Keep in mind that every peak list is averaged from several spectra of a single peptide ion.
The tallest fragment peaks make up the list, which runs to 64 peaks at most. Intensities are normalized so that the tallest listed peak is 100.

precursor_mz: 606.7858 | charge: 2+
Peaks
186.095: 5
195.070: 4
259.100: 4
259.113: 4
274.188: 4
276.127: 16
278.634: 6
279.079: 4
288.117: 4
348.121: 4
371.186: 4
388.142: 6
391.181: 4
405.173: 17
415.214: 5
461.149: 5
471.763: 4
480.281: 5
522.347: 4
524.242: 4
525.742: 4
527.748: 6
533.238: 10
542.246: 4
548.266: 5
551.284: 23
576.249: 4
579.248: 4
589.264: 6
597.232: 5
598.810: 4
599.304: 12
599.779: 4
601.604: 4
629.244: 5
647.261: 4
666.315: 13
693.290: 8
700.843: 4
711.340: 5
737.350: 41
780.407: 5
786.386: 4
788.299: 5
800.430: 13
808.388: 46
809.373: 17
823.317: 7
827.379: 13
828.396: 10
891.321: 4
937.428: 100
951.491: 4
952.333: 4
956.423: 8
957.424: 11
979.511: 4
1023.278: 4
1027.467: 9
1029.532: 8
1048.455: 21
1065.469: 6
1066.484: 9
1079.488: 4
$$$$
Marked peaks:
259.11 b2-NH3
274.19 y2
276.13 b2
388.14 b3-NH3
405.17 b3
524.24 y9-H2O(2+)
533.24 y9(2+)
551.28 y4
666.32 y5
737.35 y6
808.39 y7
937.43 y8
1048.46 y9-NH3
1065.47 y9
Suggested sequence: FQEAADNYVR
P(correct): 0.99
Molecular formula: C53H77N15O18 | Theoretical neutral mass: 1211.5571 Da | Matched intensity: 51% | Bonds covered: 7 of 9 | Order not fixed by the main ion series: N7-Y8, V9-R10

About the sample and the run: Sample origin: Zea mays. For these spectra the fragmentation method was CID.